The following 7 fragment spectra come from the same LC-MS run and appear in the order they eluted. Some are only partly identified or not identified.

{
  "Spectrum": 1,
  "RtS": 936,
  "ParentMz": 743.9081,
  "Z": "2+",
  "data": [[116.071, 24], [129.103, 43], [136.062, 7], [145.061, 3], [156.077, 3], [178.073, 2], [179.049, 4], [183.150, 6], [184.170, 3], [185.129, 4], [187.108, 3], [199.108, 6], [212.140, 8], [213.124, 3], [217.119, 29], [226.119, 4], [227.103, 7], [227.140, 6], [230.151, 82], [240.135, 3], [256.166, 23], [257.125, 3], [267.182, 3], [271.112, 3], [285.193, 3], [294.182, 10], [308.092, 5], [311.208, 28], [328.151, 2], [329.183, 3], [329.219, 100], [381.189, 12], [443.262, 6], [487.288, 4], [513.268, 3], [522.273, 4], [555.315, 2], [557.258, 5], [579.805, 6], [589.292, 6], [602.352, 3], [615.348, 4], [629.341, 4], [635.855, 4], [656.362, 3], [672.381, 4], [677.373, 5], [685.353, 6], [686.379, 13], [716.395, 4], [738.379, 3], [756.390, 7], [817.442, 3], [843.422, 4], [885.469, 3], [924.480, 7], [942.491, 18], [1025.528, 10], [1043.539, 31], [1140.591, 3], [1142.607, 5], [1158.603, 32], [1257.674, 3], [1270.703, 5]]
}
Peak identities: 116.071 y(1), 217.119 y(2), 602.352 y(6), 1158.603 y(11), 579.805 y(11)++, 1257.674 y(12), 629.341 y(12)++, 230.151 b(2), 329.219 b(3), 555.315 b(5), 656.362 b(6), 885.469 b(8), 1270.703 b(12), 635.855 b(12)++, 686.379 b(13)++, 199.108 y(2)-H2O, 1043.539 y(10)-H2O, 522.273 y(10)-H2O++, 1140.591 y(11)-H2O, 212.140 b(2)-H2O, 213.124 b(2)-NH3, 311.208 b(3)-H2O, 677.373 b(13)-H2O++, 187.108 internal SV, 227.103 internal PE, 328.151 internal PET, 557.258 internal PETTQ, 685.353 internal PETTQK
Hits:
* TKVPETTQKASVTP | 95%

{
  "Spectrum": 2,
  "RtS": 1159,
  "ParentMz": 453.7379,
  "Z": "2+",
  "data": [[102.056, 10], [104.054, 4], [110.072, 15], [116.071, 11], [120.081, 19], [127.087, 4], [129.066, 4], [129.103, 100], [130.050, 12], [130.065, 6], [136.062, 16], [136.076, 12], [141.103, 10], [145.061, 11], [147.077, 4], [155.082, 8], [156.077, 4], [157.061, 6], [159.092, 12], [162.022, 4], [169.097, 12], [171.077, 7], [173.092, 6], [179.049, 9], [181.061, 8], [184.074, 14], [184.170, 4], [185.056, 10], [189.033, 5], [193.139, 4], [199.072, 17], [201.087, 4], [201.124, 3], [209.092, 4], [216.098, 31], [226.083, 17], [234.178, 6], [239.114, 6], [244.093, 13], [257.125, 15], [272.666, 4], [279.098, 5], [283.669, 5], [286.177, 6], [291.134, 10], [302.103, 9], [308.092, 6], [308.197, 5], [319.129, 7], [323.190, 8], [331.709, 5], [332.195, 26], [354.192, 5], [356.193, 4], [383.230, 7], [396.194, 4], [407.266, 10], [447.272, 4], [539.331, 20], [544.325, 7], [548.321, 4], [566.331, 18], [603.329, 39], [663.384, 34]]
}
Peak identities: 257.125 y(2), 356.193 y(3), 566.331 y(5), 283.669 y(5)++, 663.384 y(6), 332.195 y(6)++, 244.093 b(2), 102.056 y(1)-H2O, 239.114 y(2)-H2O, 548.321 y(5)-H2O, 323.190 y(6)-H2O++, 226.083 b(2)-H2O, 216.098 a(2), 308.197 internal PPL, 407.266 internal PPLV, 447.272 internal PLVH, 544.325 internal PPLVH, 110.072 imm(H)
Hits:
* NEPPLVHT | 70%
* something else | 30%

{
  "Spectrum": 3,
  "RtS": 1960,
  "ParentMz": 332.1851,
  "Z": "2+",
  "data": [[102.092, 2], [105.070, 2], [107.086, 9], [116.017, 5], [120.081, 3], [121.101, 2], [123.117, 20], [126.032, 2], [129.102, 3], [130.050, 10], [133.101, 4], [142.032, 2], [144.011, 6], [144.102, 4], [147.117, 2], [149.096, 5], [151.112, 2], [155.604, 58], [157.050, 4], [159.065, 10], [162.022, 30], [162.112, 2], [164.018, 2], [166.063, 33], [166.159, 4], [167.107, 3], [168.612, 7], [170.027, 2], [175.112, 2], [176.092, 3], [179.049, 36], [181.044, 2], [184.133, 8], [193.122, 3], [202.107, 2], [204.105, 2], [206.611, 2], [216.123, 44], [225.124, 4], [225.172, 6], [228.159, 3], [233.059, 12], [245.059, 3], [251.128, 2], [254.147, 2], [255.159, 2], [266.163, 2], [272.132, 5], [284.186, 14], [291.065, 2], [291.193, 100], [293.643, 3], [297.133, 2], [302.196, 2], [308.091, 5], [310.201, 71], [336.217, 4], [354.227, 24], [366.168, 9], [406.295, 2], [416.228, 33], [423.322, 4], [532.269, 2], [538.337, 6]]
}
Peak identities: nothing assigned
Hits: no reliable match

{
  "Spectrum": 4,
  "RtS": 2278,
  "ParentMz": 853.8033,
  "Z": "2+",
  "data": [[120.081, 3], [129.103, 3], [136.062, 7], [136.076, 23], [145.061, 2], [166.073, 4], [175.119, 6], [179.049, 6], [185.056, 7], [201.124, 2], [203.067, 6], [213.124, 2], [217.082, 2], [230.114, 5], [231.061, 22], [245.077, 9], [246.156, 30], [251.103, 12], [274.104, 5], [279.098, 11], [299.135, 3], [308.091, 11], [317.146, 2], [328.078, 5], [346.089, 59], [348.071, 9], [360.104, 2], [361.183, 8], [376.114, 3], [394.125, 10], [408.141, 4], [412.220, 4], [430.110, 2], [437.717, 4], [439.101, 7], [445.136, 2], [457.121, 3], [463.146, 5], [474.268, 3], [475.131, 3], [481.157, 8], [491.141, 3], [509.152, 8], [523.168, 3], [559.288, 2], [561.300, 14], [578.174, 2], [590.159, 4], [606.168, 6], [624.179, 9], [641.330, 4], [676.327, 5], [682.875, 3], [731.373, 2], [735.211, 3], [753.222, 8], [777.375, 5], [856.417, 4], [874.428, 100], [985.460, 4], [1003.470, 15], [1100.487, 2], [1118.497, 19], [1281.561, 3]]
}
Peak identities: nothing assigned
Hits: unidentified

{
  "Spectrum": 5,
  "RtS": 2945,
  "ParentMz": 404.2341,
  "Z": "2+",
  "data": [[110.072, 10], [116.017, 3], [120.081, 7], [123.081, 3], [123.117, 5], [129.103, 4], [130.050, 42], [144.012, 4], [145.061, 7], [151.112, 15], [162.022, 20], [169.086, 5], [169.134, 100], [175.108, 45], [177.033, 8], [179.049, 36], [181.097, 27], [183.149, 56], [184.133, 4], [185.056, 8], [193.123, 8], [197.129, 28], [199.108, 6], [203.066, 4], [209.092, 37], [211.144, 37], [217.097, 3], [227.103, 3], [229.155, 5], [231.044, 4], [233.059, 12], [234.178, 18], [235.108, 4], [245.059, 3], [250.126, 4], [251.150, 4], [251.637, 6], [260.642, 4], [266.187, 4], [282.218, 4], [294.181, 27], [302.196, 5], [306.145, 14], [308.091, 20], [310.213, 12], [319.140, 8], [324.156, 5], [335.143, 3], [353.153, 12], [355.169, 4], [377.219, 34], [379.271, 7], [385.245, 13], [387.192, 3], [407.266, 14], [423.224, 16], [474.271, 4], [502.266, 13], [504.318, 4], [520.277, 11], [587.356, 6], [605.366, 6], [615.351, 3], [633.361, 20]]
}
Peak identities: 175.108 y(2), 385.245 y(4), 227.103 b(2), 324.156 b(3), 423.224 b(4), 520.277 b(5), 633.361 b(6), 209.092 b(2)-H2O, 306.145 b(3)-H2O, 502.266 b(5)-H2O, 615.351 b(6)-H2O, 199.108 a(2), 605.366 a(6), 294.181 internal PPV, 310.213 internal VPL, 407.266 internal PVPL, 504.318 internal PPVPL
Hits:
* EPPVPLVG | 85%
* something else | 15%

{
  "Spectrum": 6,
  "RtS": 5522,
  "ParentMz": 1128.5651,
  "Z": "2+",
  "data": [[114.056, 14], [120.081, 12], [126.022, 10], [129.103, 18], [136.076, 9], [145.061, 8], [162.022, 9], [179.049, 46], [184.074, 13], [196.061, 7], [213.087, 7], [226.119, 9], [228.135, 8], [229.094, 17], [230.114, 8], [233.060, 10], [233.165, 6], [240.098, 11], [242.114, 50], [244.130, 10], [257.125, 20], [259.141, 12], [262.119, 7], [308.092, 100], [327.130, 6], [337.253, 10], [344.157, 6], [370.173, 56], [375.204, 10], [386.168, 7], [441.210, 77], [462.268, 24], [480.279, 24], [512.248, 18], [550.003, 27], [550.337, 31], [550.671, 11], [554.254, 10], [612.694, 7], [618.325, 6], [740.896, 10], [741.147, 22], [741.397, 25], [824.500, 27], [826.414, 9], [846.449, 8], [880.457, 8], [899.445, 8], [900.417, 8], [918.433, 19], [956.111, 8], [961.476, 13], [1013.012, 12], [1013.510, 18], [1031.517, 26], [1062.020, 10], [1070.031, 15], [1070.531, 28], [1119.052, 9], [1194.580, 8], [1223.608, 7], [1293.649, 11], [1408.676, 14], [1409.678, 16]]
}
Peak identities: nothing assigned
Hits: unknown

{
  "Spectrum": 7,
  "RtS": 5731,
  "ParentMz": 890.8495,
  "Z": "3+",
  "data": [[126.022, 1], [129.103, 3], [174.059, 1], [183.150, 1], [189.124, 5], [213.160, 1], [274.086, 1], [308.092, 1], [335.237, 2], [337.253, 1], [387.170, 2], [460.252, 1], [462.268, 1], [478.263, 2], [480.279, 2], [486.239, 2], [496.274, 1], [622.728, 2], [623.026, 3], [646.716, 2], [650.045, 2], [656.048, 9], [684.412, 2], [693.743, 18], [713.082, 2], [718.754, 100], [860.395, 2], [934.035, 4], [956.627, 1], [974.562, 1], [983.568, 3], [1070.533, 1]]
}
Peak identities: nothing assigned
Hits: none found

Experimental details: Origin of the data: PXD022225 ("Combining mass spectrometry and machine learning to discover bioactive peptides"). Organism(s): Mus musculus. Peptidome map of seven metabolically active mouse tissues (liver, muscle, ileum, brain, pancreas, epididymal and subcutaneous fat) from four diabetes-research mouse groups: leptin receptor-deficient db/db versus db/+ on C57BL/KS, and C57BL/6J on low-fat versus high-fat diet, with 12 animals per group. The data were used to train a machine learning model that ranks candidate bioactive peptides, some of which were then tested for function. No protease was used to prepare these peptides. Method used for fragmentation: HCD.